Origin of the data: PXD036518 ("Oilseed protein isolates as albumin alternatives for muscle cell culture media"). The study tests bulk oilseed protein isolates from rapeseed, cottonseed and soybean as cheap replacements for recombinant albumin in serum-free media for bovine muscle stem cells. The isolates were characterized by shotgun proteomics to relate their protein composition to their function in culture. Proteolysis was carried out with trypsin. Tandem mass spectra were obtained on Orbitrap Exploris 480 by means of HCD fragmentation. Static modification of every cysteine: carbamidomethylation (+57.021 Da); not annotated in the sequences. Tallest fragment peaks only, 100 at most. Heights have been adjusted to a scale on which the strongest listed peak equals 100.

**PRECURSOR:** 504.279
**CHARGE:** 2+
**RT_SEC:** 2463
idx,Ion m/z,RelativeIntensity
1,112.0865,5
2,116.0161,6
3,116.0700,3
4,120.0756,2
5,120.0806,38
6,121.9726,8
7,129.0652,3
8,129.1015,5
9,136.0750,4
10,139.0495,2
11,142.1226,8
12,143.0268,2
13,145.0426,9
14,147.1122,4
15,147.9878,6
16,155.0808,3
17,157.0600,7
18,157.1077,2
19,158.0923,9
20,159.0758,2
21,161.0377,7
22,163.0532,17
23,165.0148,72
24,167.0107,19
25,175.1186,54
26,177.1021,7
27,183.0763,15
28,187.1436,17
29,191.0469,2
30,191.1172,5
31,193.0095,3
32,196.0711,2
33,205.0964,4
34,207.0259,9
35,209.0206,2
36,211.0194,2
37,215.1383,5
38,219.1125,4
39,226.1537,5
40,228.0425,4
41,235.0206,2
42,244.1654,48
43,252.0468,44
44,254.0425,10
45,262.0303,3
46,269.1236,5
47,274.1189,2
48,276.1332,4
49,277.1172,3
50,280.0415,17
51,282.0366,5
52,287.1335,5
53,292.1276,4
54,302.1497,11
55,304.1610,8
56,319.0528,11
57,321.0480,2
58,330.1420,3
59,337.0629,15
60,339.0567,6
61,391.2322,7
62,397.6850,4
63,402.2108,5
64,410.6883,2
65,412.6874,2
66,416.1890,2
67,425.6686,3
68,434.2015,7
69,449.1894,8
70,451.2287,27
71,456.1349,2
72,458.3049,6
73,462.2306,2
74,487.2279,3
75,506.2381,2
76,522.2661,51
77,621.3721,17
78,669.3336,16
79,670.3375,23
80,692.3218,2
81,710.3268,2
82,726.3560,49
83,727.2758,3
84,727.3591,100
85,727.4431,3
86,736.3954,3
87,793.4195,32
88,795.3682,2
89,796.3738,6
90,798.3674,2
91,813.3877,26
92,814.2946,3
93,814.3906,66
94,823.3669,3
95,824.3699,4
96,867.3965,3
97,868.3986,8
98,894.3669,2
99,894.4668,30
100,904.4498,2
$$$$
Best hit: ITGDYVLAR (prob. 0.99)
Modified residues: none; Matched intensity: 21%; Bond coverage: 6 of 8
Peak labels: R-NH3 immonium at 112.0865, Y immonium at 136.0750, y1-H2O at 157.1077, y1-NH3 at 158.0923, y1 at 175.1186, a2 at 187.1436, b2 at 215.1383, a3 at 244.1654, y4 at 458.3049, y5 at 621.3721, y6 at 736.3954, y7 at 793.4195, y8 at 894.4668